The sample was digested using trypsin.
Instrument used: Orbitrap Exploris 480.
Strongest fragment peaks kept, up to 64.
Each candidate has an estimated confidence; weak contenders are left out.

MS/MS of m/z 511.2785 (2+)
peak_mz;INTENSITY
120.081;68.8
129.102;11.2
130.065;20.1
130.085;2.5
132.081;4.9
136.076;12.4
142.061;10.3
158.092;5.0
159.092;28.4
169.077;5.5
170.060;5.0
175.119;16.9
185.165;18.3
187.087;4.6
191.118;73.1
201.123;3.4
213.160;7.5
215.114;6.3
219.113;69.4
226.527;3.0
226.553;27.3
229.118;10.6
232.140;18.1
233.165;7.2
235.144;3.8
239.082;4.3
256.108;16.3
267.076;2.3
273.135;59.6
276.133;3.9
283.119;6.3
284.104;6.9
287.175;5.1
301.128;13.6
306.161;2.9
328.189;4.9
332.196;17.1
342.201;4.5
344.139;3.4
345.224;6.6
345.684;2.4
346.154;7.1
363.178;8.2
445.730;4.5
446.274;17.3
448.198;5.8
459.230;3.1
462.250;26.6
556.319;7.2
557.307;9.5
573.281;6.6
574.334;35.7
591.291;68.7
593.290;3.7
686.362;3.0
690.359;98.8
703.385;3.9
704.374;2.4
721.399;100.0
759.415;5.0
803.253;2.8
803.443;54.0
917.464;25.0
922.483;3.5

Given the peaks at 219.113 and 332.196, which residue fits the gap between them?
Observed 113.083, residue mass 113.084, matched to leucine or isoleucine (L/I).

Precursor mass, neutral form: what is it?
It comes to 1020.542 Da, via (m/z − 1.00728) × 2.

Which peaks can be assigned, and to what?
immonium F (120.081), y1-NH3+ (158.092), y1+ (175.119), int. IV-CO (185.165), a2+ (191.118), int. VE-CO (201.123), int. IV (213.160), y2-NH3+ (215.114), b2+ (219.113), int. VE (229.118), y2+ (232.140), int. VEV (328.189), b3+ (332.196), int. IVE (342.201), y6++ (345.684), y3-NH3+ (346.154), y3+ (363.178), int. VEVM (459.230), y4+ (462.250), y5-H2O+ (573.281), y5+ (591.291), y6+ (690.359), y7+ (803.443)

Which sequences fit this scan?
AFIVEVMGR
Reliability: 99%
Probably mixed in: NWFQTLGR (2+, m/z 511.26): b2+ (301.128), y3+ (345.224), y4+ (446.274), b3+ (448.198), y5+ (574.334), y6+ (721.399)